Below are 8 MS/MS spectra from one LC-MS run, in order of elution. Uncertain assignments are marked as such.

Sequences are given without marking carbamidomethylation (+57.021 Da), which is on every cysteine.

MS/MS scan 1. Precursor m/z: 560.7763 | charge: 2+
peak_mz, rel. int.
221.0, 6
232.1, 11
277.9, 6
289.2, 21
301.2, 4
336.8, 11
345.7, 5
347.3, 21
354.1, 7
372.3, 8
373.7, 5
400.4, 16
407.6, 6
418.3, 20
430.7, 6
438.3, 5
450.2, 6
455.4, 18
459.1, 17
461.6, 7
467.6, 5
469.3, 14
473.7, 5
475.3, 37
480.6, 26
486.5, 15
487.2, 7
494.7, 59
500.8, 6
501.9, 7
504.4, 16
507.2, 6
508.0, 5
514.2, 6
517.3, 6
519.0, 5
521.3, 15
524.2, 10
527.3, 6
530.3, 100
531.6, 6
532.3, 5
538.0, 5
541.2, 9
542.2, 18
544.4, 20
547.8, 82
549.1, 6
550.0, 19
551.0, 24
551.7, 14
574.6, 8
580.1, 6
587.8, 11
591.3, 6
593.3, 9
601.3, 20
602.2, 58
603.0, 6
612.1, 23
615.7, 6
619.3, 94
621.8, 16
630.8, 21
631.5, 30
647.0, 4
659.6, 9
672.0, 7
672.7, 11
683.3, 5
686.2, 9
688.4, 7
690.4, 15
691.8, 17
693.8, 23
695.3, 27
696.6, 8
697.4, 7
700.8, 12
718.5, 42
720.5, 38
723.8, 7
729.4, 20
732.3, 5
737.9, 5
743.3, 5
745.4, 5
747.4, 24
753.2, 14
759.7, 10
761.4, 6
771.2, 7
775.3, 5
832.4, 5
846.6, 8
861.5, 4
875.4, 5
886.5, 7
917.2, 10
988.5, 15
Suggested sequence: no confident match

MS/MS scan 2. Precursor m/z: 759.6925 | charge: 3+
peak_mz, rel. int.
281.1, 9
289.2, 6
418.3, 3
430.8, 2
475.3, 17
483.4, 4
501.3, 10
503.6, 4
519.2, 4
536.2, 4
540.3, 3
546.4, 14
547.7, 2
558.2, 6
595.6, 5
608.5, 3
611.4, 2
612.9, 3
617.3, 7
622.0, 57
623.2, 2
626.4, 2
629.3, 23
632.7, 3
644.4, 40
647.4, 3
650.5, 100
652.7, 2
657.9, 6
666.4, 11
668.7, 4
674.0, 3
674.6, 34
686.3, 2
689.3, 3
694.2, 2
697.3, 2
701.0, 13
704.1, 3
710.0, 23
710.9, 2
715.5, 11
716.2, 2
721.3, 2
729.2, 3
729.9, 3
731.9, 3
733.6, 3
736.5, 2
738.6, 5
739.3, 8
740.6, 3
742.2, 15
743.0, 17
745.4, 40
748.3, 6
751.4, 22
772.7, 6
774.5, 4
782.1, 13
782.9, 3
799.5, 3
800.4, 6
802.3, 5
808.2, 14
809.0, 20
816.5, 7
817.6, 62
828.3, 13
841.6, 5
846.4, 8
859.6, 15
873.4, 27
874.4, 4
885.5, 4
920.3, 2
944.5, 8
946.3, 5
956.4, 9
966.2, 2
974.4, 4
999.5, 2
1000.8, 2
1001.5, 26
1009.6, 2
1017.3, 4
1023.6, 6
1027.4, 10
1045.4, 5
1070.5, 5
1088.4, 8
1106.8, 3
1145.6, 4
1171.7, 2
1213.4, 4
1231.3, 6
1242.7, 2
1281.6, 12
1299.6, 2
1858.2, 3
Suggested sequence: RGGYVGNSAAANAAASGSAPEADGR, 99%
Modifications: none
Source protein: Major ampullate spidroin 1D variant 1 (MaSp1D1, A0A8X6QZ34)
Position in protein: 1135-1159
Order not fixed by the main ion series: R1-V5, G6-A13, P20-E21, A22-R25
Assigned peaks:
  418.3 y_4
  595.6 b_13²⁺
  622.0 b_14-H2O²⁺
  626.4 y_6-H2O
  644.4 y_6
  666.4 b_15²⁺
  686.3 b_7-H2O
  701.0 b_16-H2O²⁺
  710.0 b_16²⁺
  715.5 y_7
  738.6 b_17²⁺
  774.5 b_8-NH3
  782.1 b_18²⁺
  802.3 y_8
  817.6 b_19²⁺
  859.6 y_9
  873.4 y_20²⁺
  1088.4 y_12
  1242.7 b_14-H2O

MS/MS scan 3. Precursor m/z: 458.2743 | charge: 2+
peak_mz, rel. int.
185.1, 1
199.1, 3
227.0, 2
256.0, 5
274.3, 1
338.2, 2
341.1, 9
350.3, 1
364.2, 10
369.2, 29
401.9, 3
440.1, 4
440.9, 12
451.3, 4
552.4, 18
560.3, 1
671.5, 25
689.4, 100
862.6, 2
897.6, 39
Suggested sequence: LIHTLYR, 99%
Modifications: none
Source protein: Uncharacterized protein (NPIL_72651, A0A8X6JY26)
Position in protein: 336-342
Order not fixed by the main ion series: Y6-R7
Assigned peaks:
  199.1 a_2
  338.2 y_2
  364.2 b_3
  401.9 y_6²⁺
  451.3 y_3
  552.4 y_4
  560.3 b_5-H2O
  671.5 y_5-H2O
  689.4 y_5

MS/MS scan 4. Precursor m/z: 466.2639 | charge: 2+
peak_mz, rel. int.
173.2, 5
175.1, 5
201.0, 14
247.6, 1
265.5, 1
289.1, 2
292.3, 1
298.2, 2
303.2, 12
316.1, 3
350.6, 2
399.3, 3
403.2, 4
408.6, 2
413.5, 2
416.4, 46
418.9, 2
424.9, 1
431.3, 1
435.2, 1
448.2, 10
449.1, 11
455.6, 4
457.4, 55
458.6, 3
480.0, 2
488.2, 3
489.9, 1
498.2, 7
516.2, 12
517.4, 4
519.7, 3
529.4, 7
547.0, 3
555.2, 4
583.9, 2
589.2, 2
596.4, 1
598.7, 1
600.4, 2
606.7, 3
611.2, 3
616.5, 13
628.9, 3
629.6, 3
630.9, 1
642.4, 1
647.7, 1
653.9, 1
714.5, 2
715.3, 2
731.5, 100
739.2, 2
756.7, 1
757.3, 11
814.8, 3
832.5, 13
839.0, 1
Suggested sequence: VTDSLIQR, 99%
Modifications: none
Source protein: Chorion peroxidase (Pxt, A0A8X6NP66)
Position in protein: 156-163
Order not fixed by the main ion series: none
Assigned peaks:
  173.2 a_2
  175.1 y_1
  201.0 b_2
  298.2 b_3-H2O
  303.2 y_2
  316.1 b_3
  399.3 y_3-NH3
  403.2 b_4
  416.4 y_3
  457.4 prec-H2O²⁺
  498.2 b_5-H2O
  516.2 b_5
  529.4 y_4
  616.5 y_5
  629.6 b_6
  714.5 y_6-NH3
  731.5 y_6
  757.3 b_7
  832.5 y_7

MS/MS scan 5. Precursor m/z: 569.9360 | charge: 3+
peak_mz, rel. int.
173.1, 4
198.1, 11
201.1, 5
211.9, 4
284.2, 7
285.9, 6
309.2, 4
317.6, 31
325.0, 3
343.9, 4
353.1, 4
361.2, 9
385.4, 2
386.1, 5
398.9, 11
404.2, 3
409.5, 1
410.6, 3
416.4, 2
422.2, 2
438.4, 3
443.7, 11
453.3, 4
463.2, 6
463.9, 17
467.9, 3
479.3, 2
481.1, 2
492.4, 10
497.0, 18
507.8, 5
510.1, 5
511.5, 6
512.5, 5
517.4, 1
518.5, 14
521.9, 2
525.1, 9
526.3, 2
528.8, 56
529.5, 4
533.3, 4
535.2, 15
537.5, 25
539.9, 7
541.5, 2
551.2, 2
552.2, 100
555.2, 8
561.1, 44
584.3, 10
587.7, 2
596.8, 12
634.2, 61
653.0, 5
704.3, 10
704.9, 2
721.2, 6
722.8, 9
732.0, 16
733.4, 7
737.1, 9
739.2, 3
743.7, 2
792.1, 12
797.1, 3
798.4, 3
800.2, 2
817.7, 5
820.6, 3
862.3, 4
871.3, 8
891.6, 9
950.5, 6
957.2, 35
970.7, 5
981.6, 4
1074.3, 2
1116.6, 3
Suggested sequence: SLGGDSGNEASVPYGAAR, 90%
Modifications: none
Source protein: Major ampullate spidroin 1D variant 1 (MaSp1D1, A0A8X6QZ34)
Position in protein: 187-204
Order not fixed by the main ion series: S1-S6, G7-E9, Y14-G15, A17-R18
Assigned peaks:
  317.6 y_3
  517.4 b_6
  528.8 b_12-H2O²⁺
  537.5 y_5
  596.8 y_12²⁺
  634.2 y_6
  732.0 b_16²⁺
  733.4 y_7
  820.6 y_8
  891.6 y_9

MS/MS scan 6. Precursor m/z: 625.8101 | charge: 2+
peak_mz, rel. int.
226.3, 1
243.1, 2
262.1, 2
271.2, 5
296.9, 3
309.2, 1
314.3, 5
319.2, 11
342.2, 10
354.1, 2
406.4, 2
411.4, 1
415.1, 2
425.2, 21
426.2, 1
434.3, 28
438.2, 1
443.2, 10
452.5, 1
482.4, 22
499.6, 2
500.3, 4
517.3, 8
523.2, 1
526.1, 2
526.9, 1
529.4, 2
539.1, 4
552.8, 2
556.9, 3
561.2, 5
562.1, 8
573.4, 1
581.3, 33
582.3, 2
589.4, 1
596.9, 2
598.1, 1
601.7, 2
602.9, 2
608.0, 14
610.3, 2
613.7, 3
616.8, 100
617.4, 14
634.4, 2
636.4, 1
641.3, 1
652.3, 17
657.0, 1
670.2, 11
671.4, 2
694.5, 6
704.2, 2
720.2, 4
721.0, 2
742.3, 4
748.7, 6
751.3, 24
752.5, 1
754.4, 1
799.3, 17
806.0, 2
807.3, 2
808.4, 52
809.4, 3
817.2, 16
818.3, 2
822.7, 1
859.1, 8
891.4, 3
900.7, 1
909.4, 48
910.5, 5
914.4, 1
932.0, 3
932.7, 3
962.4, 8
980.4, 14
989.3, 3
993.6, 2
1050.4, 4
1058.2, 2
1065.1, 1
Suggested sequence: AGAAATGGLFDGSR, 99%
Modifications: none
Order not fixed by the main ion series: A1-G2, S13-R14
Assigned peaks:
  243.1 a_4
  271.2 b_4
  314.3 a_5
  319.2 y_3
  342.2 b_5
  425.2 b_6-H2O
  426.2 b_6-H2O isotope
  434.3 y_4
  443.2 b_6
  500.3 b_7
  517.3 y_11-H2O²⁺
  539.1 b_8-H2O
  562.1 y_12²⁺
  581.3 y_5
  582.3 y_5 isotope
  616.8 prec-H2O²⁺
  652.3 b_9-H2O
  670.2 b_9
  671.4 b_9 isotope
  694.5 y_6
  751.3 y_7
  752.5 y_7 isotope
  799.3 b_10-H2O
  808.4 y_8
  809.4 y_8 isotope
  817.2 b_10
  818.3 b_10 isotope
  891.4 y_9-H2O
  909.4 y_9
  910.5 y_9 isotope
  962.4 y_10-H2O
  980.4 y_10
  989.3 b_12

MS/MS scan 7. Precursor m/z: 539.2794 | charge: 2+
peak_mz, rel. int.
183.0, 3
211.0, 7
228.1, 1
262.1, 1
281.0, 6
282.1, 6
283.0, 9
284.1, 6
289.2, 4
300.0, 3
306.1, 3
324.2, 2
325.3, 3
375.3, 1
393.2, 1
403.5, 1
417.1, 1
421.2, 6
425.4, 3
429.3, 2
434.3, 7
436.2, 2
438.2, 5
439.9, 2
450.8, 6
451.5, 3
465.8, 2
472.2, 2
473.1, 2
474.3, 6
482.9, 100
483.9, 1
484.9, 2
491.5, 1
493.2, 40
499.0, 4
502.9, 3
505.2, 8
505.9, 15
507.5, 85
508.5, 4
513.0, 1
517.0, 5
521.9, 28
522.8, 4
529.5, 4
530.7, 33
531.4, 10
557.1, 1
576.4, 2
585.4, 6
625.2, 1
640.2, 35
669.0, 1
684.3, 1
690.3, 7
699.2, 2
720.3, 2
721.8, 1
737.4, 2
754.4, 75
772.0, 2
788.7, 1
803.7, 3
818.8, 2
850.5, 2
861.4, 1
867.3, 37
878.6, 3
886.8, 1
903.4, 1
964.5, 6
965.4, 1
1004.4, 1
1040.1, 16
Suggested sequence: LPINFGM[+15.9949]NR, 99%
Modifications: oxidation on M7
Source protein: Uncharacterized protein (NCL1_33065, A0A8X6NLL6)
Position in protein: 661-669
Order not fixed by the main ion series: N8-R9
Assigned peaks:
  289.2 y_2
  324.2 b_3
  421.2 b_4-NH3
  434.3 y_7²⁺
  436.2 y_3
  438.2 b_4
  482.9 y_8²⁺
  493.2 y_4
  530.7 prec-H2O²⁺
  585.4 b_5
  640.2 y_5
  754.4 y_6
  850.5 y_7-NH3
  867.3 y_7
  964.5 y_8
  965.4 y_8 isotope

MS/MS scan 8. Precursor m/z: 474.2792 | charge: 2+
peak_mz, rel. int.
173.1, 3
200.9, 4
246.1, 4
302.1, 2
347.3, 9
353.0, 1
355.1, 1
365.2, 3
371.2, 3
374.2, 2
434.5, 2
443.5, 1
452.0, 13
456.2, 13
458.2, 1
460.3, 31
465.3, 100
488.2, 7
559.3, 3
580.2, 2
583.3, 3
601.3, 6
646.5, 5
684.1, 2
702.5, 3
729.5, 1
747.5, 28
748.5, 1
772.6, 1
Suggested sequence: SLTSVLTAR, 95%
Modifications: none
Source protein: Tubuliform egg casing silk strands structural domain-containing protein (AVEN_149801_1, A0A8X6Q6L3)
Position in protein: 283-291
Order not fixed by the main ion series: S1-L2, A8-R9
Assigned peaks:
  173.1 a_2
  200.9 b_2
  246.1 y_2
  302.1 b_3
  347.3 y_3
  365.2 y_7-H2O²⁺
  371.2 b_4-H2O
  460.3 y_4
  465.3 prec-H2O²⁺
  488.2 b_5
  559.3 y_5
  583.3 b_6-H2O
  601.3 b_6
  646.5 y_6
  702.5 b_7
  747.5 y_7
  748.5 y_7 isotope

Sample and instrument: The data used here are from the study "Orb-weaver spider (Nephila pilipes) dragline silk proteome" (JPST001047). Species: Nephila pilipes. Proteomic characterisation of dragline silk from the orb-weaver spider Nephila pilipes. Three silk samples were each analysed in three repeated injections; there are no experimental groups. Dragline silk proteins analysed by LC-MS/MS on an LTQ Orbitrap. Recorded for this sample: material: dragline silk. Peptides were produced with trypsin as the protease. Recorded on LTQ Orbitrap. Fragment tolerance: 0.5 m/z.